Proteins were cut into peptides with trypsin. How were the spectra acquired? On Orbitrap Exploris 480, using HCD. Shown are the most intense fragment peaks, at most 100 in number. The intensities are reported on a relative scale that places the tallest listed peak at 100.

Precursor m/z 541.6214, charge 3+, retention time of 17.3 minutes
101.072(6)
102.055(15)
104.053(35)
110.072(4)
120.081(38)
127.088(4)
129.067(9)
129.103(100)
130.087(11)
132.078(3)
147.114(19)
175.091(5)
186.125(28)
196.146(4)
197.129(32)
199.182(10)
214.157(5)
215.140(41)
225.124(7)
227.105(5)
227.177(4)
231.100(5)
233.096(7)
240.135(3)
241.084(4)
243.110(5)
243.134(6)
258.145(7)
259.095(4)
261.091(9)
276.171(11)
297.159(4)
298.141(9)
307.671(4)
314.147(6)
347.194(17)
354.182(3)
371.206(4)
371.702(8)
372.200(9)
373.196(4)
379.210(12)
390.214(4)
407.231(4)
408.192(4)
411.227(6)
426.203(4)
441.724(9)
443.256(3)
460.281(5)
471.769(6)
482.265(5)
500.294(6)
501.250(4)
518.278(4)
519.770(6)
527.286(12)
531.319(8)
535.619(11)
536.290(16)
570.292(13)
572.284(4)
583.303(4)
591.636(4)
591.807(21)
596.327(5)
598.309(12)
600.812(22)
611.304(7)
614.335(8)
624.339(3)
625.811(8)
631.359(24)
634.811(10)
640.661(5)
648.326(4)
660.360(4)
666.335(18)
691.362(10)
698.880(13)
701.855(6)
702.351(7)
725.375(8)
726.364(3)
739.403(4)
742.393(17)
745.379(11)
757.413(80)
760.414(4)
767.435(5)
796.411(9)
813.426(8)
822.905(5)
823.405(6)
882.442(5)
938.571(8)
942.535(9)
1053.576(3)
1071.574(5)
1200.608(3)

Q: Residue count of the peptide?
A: It contains 14 residues.

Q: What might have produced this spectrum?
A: QLLETGVHFGHQTR
Chance of being right: 99%

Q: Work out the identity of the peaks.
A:
101.072 a1
102.055 E immonium
110.072 H immonium
120.081 F immonium
214.157 a2
225.124 b2-NH3
276.171 y2
373.196 y6²⁺
441.724 y7²⁺
519.770 y9²⁺
535.619 prec-H2O³⁺
570.292 y10²⁺
598.309 y5
624.339 b6-H2O
625.811 y11-H2O²⁺
634.811 y11²⁺
691.362 y12²⁺
745.379 y6
882.442 y7
Another precursor seems to contribute: EIFKNQAMEEGKPEAIAEK (4+, m/z 541.28): y1 147.114, b2 243.134, y3 347.194, y4 460.281, y5 531.319, y6 660.360, y7 757.413, y9 942.535, y10 1071.574